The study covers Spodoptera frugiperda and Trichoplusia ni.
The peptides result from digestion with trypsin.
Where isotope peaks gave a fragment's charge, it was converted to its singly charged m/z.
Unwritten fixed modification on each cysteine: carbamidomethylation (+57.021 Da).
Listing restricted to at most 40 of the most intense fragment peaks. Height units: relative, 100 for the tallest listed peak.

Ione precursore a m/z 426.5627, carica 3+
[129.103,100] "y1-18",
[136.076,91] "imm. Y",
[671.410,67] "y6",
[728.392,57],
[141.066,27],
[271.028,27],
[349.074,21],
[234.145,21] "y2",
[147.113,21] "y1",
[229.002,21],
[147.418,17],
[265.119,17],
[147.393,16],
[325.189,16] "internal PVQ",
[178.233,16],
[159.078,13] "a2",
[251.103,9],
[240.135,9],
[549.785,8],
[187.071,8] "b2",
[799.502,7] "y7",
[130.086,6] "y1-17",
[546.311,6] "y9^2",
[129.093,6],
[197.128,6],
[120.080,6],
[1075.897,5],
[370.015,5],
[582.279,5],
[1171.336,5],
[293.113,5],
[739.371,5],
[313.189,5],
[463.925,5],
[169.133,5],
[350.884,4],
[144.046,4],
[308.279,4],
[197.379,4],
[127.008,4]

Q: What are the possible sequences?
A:
1) ADYEKPVQISK (0.99)

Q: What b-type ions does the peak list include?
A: b2.